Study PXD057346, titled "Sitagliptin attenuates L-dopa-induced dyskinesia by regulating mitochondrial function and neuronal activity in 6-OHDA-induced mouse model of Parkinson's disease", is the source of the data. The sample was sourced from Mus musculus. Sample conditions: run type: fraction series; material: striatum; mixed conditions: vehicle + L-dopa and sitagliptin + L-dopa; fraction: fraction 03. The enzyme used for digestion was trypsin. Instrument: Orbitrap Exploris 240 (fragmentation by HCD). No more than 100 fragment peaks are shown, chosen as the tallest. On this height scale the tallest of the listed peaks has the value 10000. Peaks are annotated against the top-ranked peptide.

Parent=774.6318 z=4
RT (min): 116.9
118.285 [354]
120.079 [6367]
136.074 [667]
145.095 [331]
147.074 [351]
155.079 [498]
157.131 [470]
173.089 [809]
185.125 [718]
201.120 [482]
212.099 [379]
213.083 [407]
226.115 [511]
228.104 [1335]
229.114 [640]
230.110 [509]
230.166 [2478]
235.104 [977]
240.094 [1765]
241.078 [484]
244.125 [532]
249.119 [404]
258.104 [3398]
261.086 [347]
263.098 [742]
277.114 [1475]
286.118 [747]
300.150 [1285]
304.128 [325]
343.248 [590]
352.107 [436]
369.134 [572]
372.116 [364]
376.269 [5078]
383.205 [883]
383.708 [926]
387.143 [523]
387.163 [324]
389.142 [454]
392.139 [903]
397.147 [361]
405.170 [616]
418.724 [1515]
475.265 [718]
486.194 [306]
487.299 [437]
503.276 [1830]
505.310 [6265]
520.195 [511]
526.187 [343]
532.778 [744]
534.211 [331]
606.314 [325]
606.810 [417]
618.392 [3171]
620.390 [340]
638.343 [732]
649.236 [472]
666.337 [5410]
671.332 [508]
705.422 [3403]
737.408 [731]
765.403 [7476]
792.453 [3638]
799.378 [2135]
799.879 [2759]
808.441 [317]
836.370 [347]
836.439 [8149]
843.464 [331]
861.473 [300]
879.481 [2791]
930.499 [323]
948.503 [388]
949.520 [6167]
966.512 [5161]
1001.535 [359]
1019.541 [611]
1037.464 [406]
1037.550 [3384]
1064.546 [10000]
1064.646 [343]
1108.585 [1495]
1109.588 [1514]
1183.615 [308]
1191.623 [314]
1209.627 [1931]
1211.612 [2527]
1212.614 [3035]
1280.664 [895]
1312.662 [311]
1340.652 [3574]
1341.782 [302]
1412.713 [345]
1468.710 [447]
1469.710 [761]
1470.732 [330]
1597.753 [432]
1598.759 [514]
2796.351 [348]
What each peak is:
120.079: immonium F
136.074: immonium Y
145.095: int. AT-CO
155.079: int. AT-H2O
157.131: int. AL-CO
173.089: int. AT
185.125: int. AL
201.120: int. SL
212.099: int. AAS-H2O
226.115: int. ATA-H2O
229.114: int. LD
230.110: int. AAS
230.166: tag ion
235.104: int. DF-CO
240.094: int. EQ-H2O
244.125: int. ATA
249.119: int. FE-CO
258.104: int. EQ
261.086: int. EM
263.098: int. DF
277.114: int. FE
286.118: int. MAT-H2O
300.150: int. ALD
304.128: int. MAT
343.248: b1
369.134: int. EQE-H2O
387.143: int. EQE
387.163: int. FEQ-H2O
389.142: int. QEM
392.139: int. DFE
405.170: int. FEQ
487.299: int. EK[+229.1629]
503.276: b2
520.195: int. DFEQ
534.211: int. FEQE
638.343: a3
666.337: b3
705.422: y4
737.408: a4
765.403: b4
792.453: y5
808.441: a5
836.439: b5
861.473: y6-H2O
879.481: y6
948.503: y7-H2O
949.520: b6
966.512: y7
1064.546: b7
1183.615: a8
1211.612: b8
1212.614: b8 13C
1312.662: a9
1340.652: b9
1468.710: b10
1469.710: b10 13C
1597.753: b11
1598.759: b11 13C
Top candidate: [+229.1629]-LC[+57.0215]YVALDFEQEMATAASSSSLEK[+229.1629]S
Match confidence: more likely than not, 65%
Could also be: [+229.1629]-LC[+57.0215]YVALDFEQEMATASASSSLEK[+229.1629]S (less likely, 35%)
Neutral mass: 3094.498 Da